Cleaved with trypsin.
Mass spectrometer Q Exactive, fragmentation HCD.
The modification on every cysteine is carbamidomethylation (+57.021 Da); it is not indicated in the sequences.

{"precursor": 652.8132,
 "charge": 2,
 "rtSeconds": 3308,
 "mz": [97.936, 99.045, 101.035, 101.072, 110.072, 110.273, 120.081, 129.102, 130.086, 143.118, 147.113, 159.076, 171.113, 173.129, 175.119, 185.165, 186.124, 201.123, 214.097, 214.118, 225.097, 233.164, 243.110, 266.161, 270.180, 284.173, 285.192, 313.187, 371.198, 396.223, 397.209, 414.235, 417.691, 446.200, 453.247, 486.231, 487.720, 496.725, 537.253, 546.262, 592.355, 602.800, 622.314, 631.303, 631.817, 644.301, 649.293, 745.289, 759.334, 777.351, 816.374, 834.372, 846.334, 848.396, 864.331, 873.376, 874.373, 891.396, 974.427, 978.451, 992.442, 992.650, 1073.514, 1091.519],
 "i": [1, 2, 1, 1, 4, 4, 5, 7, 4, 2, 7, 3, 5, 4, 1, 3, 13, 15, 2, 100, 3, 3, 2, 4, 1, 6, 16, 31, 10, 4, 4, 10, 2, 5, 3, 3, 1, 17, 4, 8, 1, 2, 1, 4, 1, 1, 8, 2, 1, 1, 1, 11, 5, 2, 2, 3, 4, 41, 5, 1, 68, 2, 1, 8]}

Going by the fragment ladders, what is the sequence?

The precursor has m/z 652.8132 and charge 2+, which gives a neutral mass of 1303.612 Da.

The y series is read from the C-terminus and starts from water plus a proton (19.018):
y1 147.113: +128.095 = K
y2 284.173: +137.060 = H
y3 371.198: +87.025 = S
y4 486.231: +115.033 = D
y5 649.293: +163.062 = Y
y6 777.351: +128.058 = Q
y7 834.372: +57.021 = G
y8 891.396: +57.024 = G
y9 992.442: +101.046 = T
y10 1091.519: +99.077 = V
The last y ion falls 213.10 short of MH+, which corresponds to maybe N + V; order not shown

Beginning at a proton (1.007), read the b ions from the N-terminus:
b1 101.035: +100.028 = G with the terminal +43.01
b2 214.118: +113.083 = L/I
b3 313.187: +99.069 = V
b4 414.235: +101.048 = T

Answer: the peptide is (+43.01)-GLVTGGQYDSHK, with calculated mass 1303.616 Da. The masses do not tell L from I, so that choice is not read from the ladders.

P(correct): 90%
Peak labels: 147.113 [y1], 284.173 [y2], 371.198 [y3], 486.231 [y4], 649.293 [y5], 777.351 [y6], 834.372 [y7], 417.691 [y7²⁺], 891.396 [y8], 446.200 [y8²⁺], 992.442 [y9], 496.725 [y9²⁺], 1091.519 [y10], 546.262 [y10²⁺], 602.800 [y11²⁺], 101.035 [b1], 214.118 [b2], 313.187 [b3], 414.235 [b4], 129.102 [y1-H2O], 130.086 [y1-NH3], 266.161 [y2-H2O], 759.334 [y6-H2O], 873.376 [y8-H2O], 874.373 [y8-NH3], 974.427 [y9-H2O], 487.720 [y9-H2O²⁺], 537.253 [y10-H2O²⁺], 396.223 [b4-H2O], 453.247 [b5-H2O], 186.124 [a2], 285.192 [a3], 644.301 [p-NH3²⁺], 159.076 [int. TG], 173.129 [int. VT-CO], 201.123 [int. VT], 225.097 [int. SH], 243.110 [int. GGQ], 101.072 [imm(Q)], 110.072 [imm(H)]